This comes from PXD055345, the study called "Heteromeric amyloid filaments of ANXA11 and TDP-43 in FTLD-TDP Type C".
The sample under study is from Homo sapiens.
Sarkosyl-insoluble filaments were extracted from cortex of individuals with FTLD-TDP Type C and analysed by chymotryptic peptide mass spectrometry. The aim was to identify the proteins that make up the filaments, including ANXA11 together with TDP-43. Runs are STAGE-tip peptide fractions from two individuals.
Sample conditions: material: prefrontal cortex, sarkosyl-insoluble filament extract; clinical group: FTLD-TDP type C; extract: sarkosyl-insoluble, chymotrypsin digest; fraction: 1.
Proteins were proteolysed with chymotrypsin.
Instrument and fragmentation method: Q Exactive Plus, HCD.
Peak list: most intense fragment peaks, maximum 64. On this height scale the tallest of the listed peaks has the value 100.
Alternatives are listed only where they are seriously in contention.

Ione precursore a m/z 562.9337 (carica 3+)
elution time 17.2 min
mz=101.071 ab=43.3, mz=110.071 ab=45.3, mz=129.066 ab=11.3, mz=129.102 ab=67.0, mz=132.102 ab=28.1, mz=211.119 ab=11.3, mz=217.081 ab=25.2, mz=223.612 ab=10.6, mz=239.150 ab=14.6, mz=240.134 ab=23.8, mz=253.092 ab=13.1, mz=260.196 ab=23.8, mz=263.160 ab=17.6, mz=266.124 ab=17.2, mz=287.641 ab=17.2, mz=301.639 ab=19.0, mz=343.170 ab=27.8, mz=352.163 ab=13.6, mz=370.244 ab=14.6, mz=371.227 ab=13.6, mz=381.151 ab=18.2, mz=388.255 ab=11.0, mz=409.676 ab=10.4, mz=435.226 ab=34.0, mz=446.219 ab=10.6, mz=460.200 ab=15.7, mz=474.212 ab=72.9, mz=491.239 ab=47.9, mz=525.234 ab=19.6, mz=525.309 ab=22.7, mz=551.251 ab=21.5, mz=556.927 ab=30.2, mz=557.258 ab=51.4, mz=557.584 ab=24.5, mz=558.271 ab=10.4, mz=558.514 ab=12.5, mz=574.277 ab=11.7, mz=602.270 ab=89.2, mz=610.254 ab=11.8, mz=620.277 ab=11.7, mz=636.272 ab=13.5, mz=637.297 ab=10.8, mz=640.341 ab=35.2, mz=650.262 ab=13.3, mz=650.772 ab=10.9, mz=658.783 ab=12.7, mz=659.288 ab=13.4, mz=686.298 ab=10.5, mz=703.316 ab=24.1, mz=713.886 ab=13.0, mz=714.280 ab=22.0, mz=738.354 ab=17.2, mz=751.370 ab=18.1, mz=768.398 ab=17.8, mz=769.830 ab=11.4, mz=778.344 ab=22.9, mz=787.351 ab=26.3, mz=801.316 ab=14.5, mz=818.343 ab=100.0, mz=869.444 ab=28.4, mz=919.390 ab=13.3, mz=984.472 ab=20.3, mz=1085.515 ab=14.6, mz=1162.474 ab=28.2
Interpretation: ARDMQTDTQDHQKL
Conf.: high
Next best: none in contention
Mass error: +0.1 ppm | Explained intensity: 69% | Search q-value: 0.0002 | Protein: NCK-interacting protein with SH3 domain (NCKIPSD, Q9NZQ3) | Residues: 488-501 | Organism: Homo sapiens | Neutral mass: 1685.779 Da | Residues the ladder does not order: A1-D3
Fragment ions:
mz=101.071 ab=43.3 annotation=immonium Q, mz=110.071 ab=45.3 annotation=immonium H, mz=129.066 ab=11.3 annotation=n/a, mz=129.102 ab=67.0 annotation=n/a, mz=132.102 ab=28.1 annotation=y1, mz=211.119 ab=11.3 annotation=b2-NH3, mz=217.081 ab=25.2 annotation=int(TD), mz=223.612 ab=10.6 annotation=n/a, mz=239.150 ab=14.6 annotation=n/a, mz=240.134 ab=23.8 annotation=n/a, mz=253.092 ab=13.1 annotation=int(DH), mz=260.196 ab=23.8 annotation=y2, mz=263.160 ab=17.6 annotation=y4++, mz=266.124 ab=17.2 annotation=int(HQ), mz=287.641 ab=17.2 annotation=n/a, mz=301.639 ab=19.0 annotation=b5++, mz=343.170 ab=27.8 annotation=b3, mz=352.163 ab=13.6 annotation=b6++, mz=370.244 ab=14.6 annotation=y3-H2O, mz=371.227 ab=13.6 annotation=y3-NH3, mz=381.151 ab=18.2 annotation=int(QDH), mz=388.255 ab=11.0 annotation=y3, mz=409.676 ab=10.4 annotation=b7++, mz=435.226 ab=34.0 annotation=y7++, mz=446.219 ab=10.6 annotation=a4, mz=460.200 ab=15.7 annotation=b8++, mz=474.212 ab=72.9 annotation=b4, mz=491.239 ab=47.9 annotation=n/a, mz=525.234 ab=19.6 annotation=n/a, mz=525.309 ab=22.7 annotation=y4, mz=551.251 ab=21.5 annotation=n/a, mz=556.927 ab=30.2 annotation=precursor-H2O+++, mz=557.258 ab=51.4 annotation=precursor-NH3+++, mz=557.584 ab=24.5 annotation=n/a, mz=558.271 ab=10.4 annotation=n/a, mz=558.514 ab=12.5 annotation=n/a, mz=574.277 ab=11.7 annotation=a5, mz=602.270 ab=89.2 annotation=b5, mz=610.254 ab=11.8 annotation=n/a, mz=620.277 ab=11.7 annotation=n/a, mz=636.272 ab=13.5 annotation=n/a, mz=637.297 ab=10.8 annotation=n/a, mz=640.341 ab=35.2 annotation=y5, mz=650.262 ab=13.3 annotation=n/a, mz=650.772 ab=10.9 annotation=n/a, mz=658.783 ab=12.7 annotation=n/a, mz=659.288 ab=13.4 annotation=n/a, mz=686.298 ab=10.5 annotation=n/a, mz=703.316 ab=24.1 annotation=b6, mz=713.886 ab=13.0 annotation=n/a, mz=714.280 ab=22.0 annotation=n/a, mz=738.354 ab=17.2 annotation=n/a, mz=751.370 ab=18.1 annotation=y6-NH3, mz=768.398 ab=17.8 annotation=y6, mz=769.830 ab=11.4 annotation=b13-NH3++, mz=778.344 ab=22.9 annotation=b13++, mz=787.351 ab=26.3 annotation=n/a, mz=801.316 ab=14.5 annotation=b7-NH3, mz=818.343 ab=100.0 annotation=b7, mz=869.444 ab=28.4 annotation=y7, mz=919.390 ab=13.3 annotation=b8, mz=984.472 ab=20.3 annotation=y8, mz=1085.515 ab=14.6 annotation=y9, mz=1162.474 ab=28.2 annotation=b10